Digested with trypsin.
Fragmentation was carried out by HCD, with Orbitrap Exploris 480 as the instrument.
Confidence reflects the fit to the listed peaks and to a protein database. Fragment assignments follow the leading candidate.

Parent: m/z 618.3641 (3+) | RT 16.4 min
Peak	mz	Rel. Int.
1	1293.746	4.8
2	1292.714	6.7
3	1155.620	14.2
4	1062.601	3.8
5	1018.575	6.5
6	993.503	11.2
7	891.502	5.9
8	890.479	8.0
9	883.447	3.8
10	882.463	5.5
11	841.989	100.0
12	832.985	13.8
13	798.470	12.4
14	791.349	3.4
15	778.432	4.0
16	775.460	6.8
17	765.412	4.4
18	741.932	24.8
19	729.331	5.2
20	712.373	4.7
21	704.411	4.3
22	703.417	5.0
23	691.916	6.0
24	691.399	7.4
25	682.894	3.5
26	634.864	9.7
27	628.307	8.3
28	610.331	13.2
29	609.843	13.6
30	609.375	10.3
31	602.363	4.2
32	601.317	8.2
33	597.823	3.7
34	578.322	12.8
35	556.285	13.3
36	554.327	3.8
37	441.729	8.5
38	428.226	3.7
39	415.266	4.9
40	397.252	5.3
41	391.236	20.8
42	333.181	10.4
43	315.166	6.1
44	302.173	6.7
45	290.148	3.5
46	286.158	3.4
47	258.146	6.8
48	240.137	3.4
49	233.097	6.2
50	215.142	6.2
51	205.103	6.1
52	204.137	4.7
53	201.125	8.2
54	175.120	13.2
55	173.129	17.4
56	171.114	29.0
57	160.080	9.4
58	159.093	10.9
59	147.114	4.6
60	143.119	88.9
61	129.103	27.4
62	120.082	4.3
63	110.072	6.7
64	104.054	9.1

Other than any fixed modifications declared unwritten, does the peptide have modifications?
Modifications to report: none.

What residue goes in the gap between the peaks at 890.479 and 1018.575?
The observed gap, 128.096, agrees with the residue mass of lysine (K), 128.095.

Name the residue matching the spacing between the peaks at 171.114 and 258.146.
Taking the difference yields 87.032, in agreement with serine (S), residue mass 87.032.

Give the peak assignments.
mz,ion
110.072,immonium H
120.082,immonium F
129.103,y1-H2O
143.119,a2
147.114,y1
171.114,b2
173.129,int. SL-CO
201.125,int. SL
215.142,int. LT
240.137,b3-H2O
258.146,b3
302.173,int. SLT
391.236,y3
578.322,y9²⁺
634.864,y10²⁺
682.894,y11-NH3²⁺
691.399,y11²⁺
741.932,y12²⁺
775.460,y6
798.470,y13²⁺
832.985,y14-H2O²⁺
841.989,y14²⁺
890.479,y7
1018.575,y8
1155.620,y9

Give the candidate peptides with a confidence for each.
AVSLTLIHKDQQKPFK - 99%

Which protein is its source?
Peptidase S41 (C3Y92_08040, A0A4V0YQR1, Solidesulfovibrio carbinolicus), residues 155 to 170.

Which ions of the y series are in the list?
y1, y3, y6, y7, y8, y9, y10, y11, y12, y13 and y14.